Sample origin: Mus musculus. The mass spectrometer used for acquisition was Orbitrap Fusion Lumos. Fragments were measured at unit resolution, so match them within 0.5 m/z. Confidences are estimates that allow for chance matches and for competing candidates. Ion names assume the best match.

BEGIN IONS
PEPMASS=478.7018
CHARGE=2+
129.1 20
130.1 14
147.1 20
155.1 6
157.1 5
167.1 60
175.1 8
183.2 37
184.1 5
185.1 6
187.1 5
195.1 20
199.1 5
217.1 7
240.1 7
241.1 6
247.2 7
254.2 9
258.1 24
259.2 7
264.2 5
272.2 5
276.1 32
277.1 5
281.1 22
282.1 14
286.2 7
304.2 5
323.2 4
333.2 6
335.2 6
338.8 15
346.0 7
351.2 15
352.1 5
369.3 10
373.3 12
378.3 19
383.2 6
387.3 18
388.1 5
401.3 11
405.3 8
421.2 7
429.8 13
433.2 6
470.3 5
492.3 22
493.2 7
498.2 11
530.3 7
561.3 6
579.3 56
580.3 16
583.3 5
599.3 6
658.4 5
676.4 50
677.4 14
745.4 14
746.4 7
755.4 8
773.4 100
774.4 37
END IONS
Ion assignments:
147.1 → y1
276.1 → y2
405.3 → y3
492.3 → y4
579.3 → y5
676.4 → y6
338.8 → y6(2+)
281.1 → b2
378.3 → b3
129.1 → y1-18
387.3 → y3-18
561.3 → y5-18
658.4 → y6-18
745.4 → y7-98
373.3 → y7-98(2+)
183.2 → b2-98
583.3 → b6-98
429.8 → p-98(2+)
493.2 → y4 isotope
580.3 → y5 isotope
677.4 → y6 isotope
746.4 → y7-98 isotope
What it could be: {"LS(+79.97)PSSEEK": "99%"}
Theoretical neutral mass: 955.3900 Da
Matched intensity: 45%
Backbone bonds with an ion: 6 of 7
Source protein: DnaJ homolog subfamily B member 2 (Dnajb2, Q9QYI5)
Residues: 310-317
Taxon: Mus musculus
Precursor neutral mass: 955.389 Da
Stretches of unproven order: L1-S2